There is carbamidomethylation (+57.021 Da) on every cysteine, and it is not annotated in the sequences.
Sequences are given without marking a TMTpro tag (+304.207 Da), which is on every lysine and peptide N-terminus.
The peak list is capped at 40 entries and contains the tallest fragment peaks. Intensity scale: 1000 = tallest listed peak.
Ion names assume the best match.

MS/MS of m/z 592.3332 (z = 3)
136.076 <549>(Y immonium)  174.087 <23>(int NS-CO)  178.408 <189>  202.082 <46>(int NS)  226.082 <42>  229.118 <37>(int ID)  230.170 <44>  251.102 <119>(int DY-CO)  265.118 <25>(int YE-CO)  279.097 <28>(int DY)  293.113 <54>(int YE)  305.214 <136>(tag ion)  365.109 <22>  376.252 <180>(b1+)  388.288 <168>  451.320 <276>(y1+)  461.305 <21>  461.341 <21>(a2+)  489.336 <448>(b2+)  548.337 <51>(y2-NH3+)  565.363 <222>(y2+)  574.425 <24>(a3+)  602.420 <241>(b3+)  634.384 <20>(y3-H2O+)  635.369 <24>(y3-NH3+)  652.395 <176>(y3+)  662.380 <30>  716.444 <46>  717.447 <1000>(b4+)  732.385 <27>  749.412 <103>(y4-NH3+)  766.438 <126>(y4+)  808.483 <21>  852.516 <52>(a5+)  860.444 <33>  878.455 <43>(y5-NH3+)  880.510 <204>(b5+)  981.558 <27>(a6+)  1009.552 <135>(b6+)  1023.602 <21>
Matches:
#1 ALIDYENSNK (confidence 99%)
Modifications: only the fixed ones
Molecular formula: C66[13C]14H129N15[15N]4O25
Theoretical neutral mass: 1773.9758 Da
Error: +1.1 ppm
Bond coverage: 9 of 9
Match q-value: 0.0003
Protein: Sorting nexin-5 (SNX5, Q9Y5X3)
Location: 315-324
Organism: Homo sapiens
Order not fixed by the main ion series: none

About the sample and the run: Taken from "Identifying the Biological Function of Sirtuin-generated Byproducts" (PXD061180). Organism(s): Homo sapiens. Sample conditions: strain: HCT116; material: cell lysate; extract: soluble fraction after 48-58 °C heat gradient; multiplexed treatments: water control, O-acetyl-ADP-ribose, ADP-ribose, nicotinamide, NAD, AMP (1 mM each). Protein digestion was performed with trypsin. Data were collected with HCD fragmentation on Orbitrap Fusion Lumos.